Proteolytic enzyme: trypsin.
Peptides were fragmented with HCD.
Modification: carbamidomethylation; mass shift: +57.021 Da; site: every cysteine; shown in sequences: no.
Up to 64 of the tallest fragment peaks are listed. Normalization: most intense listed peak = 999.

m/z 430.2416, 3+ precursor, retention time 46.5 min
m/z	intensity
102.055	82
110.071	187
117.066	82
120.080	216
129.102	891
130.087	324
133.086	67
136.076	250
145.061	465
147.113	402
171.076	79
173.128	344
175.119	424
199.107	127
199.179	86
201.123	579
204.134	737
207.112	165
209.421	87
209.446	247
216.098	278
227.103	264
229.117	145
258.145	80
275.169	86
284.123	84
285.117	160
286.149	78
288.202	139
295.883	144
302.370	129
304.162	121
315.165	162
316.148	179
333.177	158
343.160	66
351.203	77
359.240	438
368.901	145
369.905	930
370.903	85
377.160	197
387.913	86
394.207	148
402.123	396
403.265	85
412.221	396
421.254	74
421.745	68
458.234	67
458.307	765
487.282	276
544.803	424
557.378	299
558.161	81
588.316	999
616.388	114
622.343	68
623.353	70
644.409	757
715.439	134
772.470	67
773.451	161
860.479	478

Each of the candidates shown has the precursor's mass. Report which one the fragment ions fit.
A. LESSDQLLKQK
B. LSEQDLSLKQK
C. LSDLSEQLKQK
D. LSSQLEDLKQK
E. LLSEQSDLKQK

Select C (LSDLSEQLKQK). b and y ions that find a matching peak: 4 for A, 7 for B, 11 for C, 6 for D and 4 for E.

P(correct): 99%
Fragment assignments: 147.113 is y1, 275.169 is y2, 403.265 is y3, 644.409 is y5, 773.451 is y6, 860.479 is y7, 487.282 is y8++, 544.803 is y9++, 588.316 is y10++, 201.123 is b2, 316.148 is b3, 129.102 is y1-H2O, 130.087 is y1-NH3, 258.145 is y2-NH3, 421.745 is y7-H2O++, 173.128 is a2, 102.055 is E immonium